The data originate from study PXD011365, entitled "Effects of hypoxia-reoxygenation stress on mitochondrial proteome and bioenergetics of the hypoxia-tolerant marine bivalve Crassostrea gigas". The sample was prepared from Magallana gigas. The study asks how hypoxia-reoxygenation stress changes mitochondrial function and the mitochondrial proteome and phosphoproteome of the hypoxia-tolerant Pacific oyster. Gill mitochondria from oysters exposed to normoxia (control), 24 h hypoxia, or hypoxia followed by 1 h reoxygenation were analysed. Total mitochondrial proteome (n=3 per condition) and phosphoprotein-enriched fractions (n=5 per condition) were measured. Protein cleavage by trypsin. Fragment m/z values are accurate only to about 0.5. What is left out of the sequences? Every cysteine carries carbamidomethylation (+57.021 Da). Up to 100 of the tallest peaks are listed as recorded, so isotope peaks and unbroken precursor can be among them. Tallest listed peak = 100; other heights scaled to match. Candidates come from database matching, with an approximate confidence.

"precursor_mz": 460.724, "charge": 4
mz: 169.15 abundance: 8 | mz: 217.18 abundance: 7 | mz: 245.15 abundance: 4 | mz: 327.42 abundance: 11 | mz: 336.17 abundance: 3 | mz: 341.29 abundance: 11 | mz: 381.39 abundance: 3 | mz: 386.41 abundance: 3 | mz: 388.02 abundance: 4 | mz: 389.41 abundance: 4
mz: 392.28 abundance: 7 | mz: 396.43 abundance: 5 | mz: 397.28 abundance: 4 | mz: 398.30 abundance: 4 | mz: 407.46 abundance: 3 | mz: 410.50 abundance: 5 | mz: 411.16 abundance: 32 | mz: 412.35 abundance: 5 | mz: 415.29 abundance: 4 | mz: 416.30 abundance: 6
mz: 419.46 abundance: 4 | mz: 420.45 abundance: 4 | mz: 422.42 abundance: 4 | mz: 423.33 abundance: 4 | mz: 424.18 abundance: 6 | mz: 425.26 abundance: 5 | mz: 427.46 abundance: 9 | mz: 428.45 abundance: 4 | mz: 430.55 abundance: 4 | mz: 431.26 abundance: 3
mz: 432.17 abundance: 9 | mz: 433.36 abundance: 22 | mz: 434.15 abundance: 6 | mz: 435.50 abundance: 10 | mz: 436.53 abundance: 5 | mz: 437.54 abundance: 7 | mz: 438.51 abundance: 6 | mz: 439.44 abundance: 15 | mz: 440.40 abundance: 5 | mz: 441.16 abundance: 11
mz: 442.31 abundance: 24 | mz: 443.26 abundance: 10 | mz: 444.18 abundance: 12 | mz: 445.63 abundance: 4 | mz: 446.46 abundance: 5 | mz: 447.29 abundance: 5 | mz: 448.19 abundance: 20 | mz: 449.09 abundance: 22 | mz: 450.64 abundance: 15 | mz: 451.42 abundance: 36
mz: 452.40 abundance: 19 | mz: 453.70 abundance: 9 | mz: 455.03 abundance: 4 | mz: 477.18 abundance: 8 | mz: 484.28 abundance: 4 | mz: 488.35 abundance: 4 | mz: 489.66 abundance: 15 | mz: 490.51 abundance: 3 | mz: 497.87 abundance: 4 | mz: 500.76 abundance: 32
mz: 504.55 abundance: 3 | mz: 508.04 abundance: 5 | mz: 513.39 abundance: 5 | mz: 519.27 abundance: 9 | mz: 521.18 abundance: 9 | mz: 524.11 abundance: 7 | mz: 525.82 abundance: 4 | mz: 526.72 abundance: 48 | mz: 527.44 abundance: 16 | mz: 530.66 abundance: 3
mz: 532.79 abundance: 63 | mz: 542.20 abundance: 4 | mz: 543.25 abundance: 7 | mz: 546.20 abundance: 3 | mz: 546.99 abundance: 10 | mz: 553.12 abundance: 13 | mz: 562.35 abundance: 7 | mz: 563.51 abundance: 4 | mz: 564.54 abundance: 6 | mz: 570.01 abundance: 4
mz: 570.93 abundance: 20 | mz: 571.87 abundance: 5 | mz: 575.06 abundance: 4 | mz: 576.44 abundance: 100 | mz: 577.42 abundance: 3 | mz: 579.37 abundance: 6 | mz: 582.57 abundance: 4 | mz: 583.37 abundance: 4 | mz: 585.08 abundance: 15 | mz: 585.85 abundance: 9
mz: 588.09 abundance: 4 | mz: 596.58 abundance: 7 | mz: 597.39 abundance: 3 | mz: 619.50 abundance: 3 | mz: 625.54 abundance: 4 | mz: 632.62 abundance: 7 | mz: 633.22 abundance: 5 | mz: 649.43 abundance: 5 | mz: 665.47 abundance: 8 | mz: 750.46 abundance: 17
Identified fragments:
* 245.15 = b2
* 341.29 = y3
* 433.36 = b10(3+)
* 477.18 = b11(3+)
* 500.76 = b12(3+)
* 532.79 = y9(2+) or y13(3+)
* 543.25 = y5
* 576.44 = y14(3+) or b9-H2O(2+)
* 665.47 = y11(2+)
* 750.46 = b12(2+)
Best hit: LMEHHQQQHQMAPPK [near certain, 98%]
Calculated monoisotopic mass: 1838.8668 Da; Matched intensity: 27%; Bonds covered: 5 of 14; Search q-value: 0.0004; Precursor neutral mass: 1838.867 Da; Order not fixed by the main ion series: L1-M2, E3-H4, H5-Q10, P13-K15